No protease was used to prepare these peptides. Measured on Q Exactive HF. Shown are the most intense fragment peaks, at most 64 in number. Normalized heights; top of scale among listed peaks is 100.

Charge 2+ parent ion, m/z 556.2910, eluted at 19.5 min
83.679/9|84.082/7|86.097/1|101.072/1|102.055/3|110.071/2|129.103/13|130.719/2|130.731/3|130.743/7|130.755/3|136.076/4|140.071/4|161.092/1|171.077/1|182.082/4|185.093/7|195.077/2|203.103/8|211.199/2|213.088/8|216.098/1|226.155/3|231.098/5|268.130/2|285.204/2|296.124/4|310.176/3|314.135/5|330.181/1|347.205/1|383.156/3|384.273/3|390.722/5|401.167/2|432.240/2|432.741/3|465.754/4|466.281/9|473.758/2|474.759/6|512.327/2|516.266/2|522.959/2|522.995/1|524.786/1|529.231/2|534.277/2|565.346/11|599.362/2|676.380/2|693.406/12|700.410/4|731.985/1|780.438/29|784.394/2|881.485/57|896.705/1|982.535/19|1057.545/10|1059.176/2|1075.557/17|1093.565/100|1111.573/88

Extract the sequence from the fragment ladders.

At charge 2+, a precursor m/z of 556.2910 gives a neutral mass of 1110.567 Da.

y ions in order from the C-terminus, measured from water plus a proton (19.018):
y1 182.082: +163.064 = Y
y2 310.176: +128.094 = K
y3 466.281: +156.105 = R
y4 565.346: +99.065 = V
y5 693.406: +128.060 = Q
y6 780.438: +87.032 = S
y7 881.485: +101.047 = T
y8 982.535: +101.050 = T
Step from the final y ion to the whole peptide (MH+): 129.04 = E

Matched peptide: ETTSQVRKY. Calculated mass: 1110.567 Da.

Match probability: 0.99
Ions assigned: 84.082 -> imm. K-NH3 | 101.072 -> imm. Q | 102.055 -> a1 | 136.076 -> imm. Y | 182.082 -> y1 | 203.103 -> a2 | 213.088 -> b2-H2O | 231.098 -> b2 | 310.176 -> y2 | 314.135 -> b3-H2O | 347.205 -> y5++ | 384.273 -> VRK internal | 390.722 -> y6++ | 401.167 -> b4-H2O | 432.240 -> y7-H2O++ | 465.754 -> b8++ | 466.281 -> y3 | 512.327 -> QVRK internal | 529.231 -> b5-H2O | 565.346 -> y4 | 676.380 -> y5-NH3 | 693.406 -> y5 | 780.438 -> y6 | 784.394 -> b7-H2O | 881.485 -> y7 | 982.535 -> y8 | 1111.573 -> prec